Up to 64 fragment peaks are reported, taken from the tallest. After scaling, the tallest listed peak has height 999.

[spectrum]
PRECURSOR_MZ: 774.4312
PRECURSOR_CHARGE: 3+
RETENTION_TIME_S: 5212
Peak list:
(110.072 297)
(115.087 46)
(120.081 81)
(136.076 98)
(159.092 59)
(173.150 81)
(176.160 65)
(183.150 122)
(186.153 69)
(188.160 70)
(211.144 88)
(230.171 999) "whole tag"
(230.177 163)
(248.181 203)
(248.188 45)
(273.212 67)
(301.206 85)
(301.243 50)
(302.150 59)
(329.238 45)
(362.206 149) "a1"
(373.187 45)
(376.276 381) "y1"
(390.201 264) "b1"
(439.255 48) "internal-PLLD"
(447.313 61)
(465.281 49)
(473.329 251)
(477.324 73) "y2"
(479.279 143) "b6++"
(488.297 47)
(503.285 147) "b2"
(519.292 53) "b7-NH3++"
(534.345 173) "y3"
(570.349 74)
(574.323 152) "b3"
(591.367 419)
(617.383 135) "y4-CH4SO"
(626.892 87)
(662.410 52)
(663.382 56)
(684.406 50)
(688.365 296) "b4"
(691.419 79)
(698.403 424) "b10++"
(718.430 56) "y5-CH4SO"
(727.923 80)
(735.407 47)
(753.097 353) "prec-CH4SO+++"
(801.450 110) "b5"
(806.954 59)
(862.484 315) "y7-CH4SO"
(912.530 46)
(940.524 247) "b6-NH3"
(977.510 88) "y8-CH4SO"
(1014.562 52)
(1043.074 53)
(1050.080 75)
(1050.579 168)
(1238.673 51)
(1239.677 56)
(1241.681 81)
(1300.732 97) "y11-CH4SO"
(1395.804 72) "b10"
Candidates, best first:
1) (+229.16)-C(+57.02)LANLRPLLDSGTM(+15.99)GTK(+229.16): very strong, 99%
Elemental formula: C93[13C]8H175N25[15N]2O30S2
Calculated monoisotopic mass: 2320.2649 Da
Share of listed intensity explained: 56%
Bond coverage: 10 of 16
From protein: Ubiquitin-like modifier-activating enzyme 6 (UBA6, A0AVT1)
Organism: Homo sapiens
Stretches of unproven order: P7-D10, S11-M14

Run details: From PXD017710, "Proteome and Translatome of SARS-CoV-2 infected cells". The sample was prepared from Homo sapiens. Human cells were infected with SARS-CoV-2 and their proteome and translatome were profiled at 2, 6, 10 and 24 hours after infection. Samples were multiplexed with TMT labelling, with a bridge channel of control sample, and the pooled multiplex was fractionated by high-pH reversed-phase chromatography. Methanol/chloroform precipitation, urea lysis, LysC/trypsin digestion, C18 SepPak desalting, TMT labelling, pooling, high-pH reversed-phase fractionation (8 fractions); Q Exactive HF. Experimental condition: run type: fraction series; material: cells; fraction: 8. Cleaved with trypsin. How were the spectra acquired? On Q Exactive HF, using HCD.